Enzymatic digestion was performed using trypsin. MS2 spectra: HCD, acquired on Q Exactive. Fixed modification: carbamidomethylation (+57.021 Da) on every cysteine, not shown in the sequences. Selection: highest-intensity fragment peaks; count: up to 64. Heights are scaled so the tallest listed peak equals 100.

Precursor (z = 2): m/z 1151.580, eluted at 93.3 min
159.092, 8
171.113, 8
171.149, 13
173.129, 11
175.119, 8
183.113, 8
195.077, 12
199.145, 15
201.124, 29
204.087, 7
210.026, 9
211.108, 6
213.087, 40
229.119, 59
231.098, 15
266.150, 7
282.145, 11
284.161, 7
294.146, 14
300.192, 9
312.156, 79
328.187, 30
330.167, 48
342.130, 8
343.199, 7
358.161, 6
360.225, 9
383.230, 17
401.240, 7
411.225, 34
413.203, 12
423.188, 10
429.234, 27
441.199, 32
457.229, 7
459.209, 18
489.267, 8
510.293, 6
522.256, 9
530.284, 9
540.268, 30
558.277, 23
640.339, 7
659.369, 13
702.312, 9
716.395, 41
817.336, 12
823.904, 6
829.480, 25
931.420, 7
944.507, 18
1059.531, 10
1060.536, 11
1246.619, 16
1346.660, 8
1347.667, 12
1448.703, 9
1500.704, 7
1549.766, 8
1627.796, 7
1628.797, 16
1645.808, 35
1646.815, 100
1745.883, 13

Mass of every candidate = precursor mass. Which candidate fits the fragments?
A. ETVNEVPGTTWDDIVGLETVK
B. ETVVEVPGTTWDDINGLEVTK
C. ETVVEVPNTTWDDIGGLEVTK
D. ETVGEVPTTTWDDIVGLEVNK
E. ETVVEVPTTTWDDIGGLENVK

Answer: E

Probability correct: 99%
Assignments: 159.092 [imm W], 171.113 [int. IG], 171.149 [int. VV-CO], 173.129 [int. TV-CO], 183.113 [int. TV-H2O], 199.145 [int. VV], 201.124 [int. TV], 211.108 [int. VE-H2O], 213.087 [b2-H2O], 229.119 [int. VE], 231.098 [b2], 300.192 [int. TVV], 312.156 [b3-H2O], 328.187 [int. VVE], 330.167 [b3], 343.199 [y3-NH3], 360.225 [y3], 401.240 [a4], 411.225 [b4-H2O], 429.234 [b4], 489.267 [y4], 530.284 [a5], 540.268 [b5-H2O], 558.277 [b5], 659.369 [y6], 702.312 [int. PTTTWD], 716.395 [y7], 829.480 [y8], 944.507 [y9], 1059.531 [y10], 1060.536 [y10 13C], 1346.660 [y12], 1347.667 [y12 13C], 1627.796 [y15-H2O], 1645.808 [y15]